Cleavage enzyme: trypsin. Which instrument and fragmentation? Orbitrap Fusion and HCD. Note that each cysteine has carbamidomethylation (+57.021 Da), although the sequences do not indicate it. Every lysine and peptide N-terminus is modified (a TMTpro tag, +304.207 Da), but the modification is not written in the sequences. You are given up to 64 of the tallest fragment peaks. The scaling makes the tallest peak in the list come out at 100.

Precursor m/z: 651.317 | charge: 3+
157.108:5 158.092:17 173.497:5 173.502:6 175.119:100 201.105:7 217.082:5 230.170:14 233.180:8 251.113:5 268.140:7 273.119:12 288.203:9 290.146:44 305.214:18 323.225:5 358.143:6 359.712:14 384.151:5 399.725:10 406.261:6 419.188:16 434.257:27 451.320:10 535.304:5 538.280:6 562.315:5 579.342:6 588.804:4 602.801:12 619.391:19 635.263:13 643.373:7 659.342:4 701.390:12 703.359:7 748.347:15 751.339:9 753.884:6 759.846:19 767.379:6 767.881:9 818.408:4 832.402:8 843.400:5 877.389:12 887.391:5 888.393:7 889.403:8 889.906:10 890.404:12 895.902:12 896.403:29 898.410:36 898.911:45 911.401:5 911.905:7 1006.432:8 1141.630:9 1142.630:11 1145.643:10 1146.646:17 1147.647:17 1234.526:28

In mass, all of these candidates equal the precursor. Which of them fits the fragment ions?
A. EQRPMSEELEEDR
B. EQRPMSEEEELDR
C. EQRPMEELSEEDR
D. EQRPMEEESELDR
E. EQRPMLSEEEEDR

Answer: C

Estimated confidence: near certain
Fragment matches:
m/z 157.108: y1-H2O
m/z 158.092: y1-NH3
m/z 175.119: y1
m/z 217.082: internal SE
m/z 273.119: y2-NH3
m/z 290.146: y2
m/z 305.214: whole tag
m/z 358.143: internal PME
m/z 359.712: b3²⁺
m/z 399.725: b4-NH3²⁺
m/z 406.261: a1
m/z 419.188: y3
m/z 434.257: b1
m/z 538.280: b6²⁺
m/z 562.315: b2
m/z 602.801: b7²⁺
m/z 635.263: y5
m/z 659.342: b8²⁺
m/z 701.390: b3-NH3
m/z 748.347: y6
m/z 751.339: y12-NH3²⁺
m/z 759.846: y12²⁺
m/z 767.379: b10²⁺
m/z 767.881: b10²⁺ M+1
m/z 877.389: y7
m/z 1006.432: y8
m/z 1234.526: y10